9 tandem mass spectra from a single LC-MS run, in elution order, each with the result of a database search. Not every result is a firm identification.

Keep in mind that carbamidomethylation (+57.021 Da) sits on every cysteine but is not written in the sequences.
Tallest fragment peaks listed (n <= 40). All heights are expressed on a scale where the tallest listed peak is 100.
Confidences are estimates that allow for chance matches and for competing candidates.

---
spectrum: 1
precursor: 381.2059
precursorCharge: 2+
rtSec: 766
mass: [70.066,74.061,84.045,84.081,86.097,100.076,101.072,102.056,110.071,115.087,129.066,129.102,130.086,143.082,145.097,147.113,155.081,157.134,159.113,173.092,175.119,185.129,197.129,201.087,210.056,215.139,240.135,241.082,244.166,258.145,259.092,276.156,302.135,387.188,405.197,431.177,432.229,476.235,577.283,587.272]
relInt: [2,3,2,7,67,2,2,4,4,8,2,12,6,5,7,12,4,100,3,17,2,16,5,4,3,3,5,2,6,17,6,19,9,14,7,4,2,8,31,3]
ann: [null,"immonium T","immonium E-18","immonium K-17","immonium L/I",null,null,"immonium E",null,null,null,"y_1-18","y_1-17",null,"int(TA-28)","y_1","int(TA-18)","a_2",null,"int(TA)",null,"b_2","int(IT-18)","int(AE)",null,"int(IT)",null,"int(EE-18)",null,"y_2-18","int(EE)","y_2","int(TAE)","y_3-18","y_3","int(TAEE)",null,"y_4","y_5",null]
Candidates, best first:
1. AITAEEK 99%
PTMs: none | Precursor mass error: +0.7 ppm | Share of listed intensity explained: 89% | Precursor neutral mass: 760.397 Da

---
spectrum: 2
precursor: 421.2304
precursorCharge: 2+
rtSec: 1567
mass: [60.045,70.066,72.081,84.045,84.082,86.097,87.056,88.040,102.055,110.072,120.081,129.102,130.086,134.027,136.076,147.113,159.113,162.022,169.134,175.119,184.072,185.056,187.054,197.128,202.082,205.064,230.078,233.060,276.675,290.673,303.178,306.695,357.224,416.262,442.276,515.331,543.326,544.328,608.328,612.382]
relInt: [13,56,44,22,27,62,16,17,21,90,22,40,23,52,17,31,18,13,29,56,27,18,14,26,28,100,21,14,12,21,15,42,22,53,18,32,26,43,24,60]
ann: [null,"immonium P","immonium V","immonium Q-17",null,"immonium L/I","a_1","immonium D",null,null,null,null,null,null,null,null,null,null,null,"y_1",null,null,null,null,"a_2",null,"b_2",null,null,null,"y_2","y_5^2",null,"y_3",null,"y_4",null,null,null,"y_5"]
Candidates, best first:
1. NDPVIQR 90%
2. NDPVLQR 5%
Mass alone cannot separate the I and L versions.
PTMs: none | Precursor mass error: +1.0 ppm | Share of listed intensity explained: 41% | Precursor neutral mass: 840.446 Da

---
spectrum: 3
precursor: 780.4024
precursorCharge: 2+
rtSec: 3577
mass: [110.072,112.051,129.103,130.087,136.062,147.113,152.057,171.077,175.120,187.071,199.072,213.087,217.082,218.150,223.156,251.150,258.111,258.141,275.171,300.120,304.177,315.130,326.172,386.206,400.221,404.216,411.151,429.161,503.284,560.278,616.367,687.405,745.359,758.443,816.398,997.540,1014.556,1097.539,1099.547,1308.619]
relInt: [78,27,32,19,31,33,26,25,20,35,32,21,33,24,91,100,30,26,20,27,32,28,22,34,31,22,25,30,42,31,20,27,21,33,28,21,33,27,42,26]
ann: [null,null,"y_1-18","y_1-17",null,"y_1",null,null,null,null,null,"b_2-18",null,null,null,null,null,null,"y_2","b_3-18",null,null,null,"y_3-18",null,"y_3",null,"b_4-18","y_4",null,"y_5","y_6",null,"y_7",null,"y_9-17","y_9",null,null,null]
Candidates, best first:
1. ETSEVQQAAIVEQK 99%
PTMs: none | Precursor mass error: +4.1 ppm | Share of listed intensity explained: 32% | Precursor neutral mass: 1558.790 Da

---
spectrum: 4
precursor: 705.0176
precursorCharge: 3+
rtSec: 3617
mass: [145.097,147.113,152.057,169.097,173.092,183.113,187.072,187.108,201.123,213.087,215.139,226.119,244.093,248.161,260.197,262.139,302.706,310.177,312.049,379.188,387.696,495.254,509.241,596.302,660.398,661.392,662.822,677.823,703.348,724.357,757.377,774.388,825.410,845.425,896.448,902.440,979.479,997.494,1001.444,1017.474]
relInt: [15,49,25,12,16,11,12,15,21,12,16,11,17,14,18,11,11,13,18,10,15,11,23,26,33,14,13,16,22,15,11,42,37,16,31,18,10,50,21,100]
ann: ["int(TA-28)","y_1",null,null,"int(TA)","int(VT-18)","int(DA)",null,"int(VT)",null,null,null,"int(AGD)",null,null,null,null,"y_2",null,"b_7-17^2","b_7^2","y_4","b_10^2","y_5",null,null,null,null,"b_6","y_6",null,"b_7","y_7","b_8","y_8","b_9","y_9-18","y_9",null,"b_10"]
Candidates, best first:
1. FVRDANAAGDVTATQTNAYK 99%
PTMs: none | Precursor mass error: +3.5 ppm | Share of listed intensity explained: 68% | Precursor neutral mass: 2112.031 Da

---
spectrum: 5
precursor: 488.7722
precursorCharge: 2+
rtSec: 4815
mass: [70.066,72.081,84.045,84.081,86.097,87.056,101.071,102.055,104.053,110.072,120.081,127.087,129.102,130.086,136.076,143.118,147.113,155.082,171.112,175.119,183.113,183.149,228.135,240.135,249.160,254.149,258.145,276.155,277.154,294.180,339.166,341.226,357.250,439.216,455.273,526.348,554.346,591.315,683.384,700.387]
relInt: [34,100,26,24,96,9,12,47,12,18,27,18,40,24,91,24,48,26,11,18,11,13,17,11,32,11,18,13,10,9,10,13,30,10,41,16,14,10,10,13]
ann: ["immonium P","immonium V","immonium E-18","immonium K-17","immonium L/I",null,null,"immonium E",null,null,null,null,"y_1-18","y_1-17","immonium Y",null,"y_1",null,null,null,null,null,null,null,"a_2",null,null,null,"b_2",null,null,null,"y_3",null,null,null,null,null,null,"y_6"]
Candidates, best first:
1. LYEVDPIK 75%
Precursor neutral mass: 975.530 Da

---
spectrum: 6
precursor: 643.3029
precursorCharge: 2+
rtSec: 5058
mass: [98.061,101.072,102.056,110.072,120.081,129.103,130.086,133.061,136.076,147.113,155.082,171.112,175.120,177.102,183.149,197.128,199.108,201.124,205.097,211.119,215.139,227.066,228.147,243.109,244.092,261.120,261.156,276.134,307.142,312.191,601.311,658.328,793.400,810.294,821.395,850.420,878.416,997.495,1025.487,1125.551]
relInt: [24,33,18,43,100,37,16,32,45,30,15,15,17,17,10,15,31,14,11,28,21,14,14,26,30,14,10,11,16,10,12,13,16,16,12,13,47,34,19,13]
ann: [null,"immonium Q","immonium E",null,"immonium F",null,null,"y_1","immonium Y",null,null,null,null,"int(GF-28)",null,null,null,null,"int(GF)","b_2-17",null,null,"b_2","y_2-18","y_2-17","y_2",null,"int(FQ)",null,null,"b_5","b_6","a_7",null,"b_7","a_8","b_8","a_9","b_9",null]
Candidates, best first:
1. ARPFEGYGFQN 99%
PTMs: none | Precursor mass error: +2.0 ppm | Share of listed intensity explained: 60% | Precursor neutral mass: 1284.591 Da

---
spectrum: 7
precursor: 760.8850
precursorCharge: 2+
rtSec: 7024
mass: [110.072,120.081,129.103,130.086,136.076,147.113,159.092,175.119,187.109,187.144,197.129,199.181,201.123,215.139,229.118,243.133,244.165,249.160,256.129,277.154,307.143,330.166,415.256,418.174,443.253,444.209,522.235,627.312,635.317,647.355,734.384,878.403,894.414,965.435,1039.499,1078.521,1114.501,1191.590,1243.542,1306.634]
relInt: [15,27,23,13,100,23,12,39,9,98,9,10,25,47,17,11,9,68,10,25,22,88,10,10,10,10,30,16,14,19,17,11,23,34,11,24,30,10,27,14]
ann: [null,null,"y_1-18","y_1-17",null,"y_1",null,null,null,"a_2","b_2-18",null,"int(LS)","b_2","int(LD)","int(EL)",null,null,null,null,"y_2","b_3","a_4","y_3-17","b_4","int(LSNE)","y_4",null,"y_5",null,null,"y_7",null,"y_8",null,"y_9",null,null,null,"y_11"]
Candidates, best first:
1. TLDILSNELSQCK 99%
PTMs: only the fixed ones | Precursor mass error: +0.2 ppm | Share of listed intensity explained: 53% | Precursor neutral mass: 1519.755 Da

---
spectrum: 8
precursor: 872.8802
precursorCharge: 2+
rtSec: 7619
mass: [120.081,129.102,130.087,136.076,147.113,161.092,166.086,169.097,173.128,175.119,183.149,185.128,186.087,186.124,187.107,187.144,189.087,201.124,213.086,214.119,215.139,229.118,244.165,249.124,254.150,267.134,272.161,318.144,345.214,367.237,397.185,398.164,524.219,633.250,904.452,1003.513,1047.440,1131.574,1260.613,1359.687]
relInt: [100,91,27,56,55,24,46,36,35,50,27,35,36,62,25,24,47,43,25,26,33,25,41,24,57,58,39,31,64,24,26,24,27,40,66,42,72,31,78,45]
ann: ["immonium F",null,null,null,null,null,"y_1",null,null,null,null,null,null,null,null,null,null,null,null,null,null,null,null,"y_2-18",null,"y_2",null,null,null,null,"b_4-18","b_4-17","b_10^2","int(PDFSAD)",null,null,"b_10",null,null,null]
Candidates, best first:
1. DNGKPDFSADVNMSTF 60%
Precursor neutral mass: 1743.746 Da

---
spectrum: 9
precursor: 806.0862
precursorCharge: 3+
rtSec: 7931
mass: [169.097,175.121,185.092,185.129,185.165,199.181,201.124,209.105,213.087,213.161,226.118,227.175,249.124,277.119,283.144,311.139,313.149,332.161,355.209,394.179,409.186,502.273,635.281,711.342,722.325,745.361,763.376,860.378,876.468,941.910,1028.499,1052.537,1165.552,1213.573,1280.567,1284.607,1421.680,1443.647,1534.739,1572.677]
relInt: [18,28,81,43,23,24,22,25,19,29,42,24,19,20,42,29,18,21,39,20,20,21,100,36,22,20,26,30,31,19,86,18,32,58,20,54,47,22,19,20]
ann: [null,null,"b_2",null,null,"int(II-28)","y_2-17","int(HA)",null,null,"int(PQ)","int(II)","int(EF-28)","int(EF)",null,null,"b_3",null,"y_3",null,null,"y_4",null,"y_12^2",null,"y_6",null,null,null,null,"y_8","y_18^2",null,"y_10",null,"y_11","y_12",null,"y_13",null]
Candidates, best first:
1. SPQTEIILLHAGQPWNEFHAK 99%
PTMs: none | Precursor mass error: +1.3 ppm | Share of listed intensity explained: 52% | Precursor neutral mass: 2415.237 Da

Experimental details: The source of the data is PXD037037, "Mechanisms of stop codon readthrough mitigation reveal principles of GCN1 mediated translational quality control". Species in the dataset: Caenorhabditis elegans and Homo sapiens. Enzymatic digestion was performed using trypsin. Instrument: Q Exactive HF, HCD.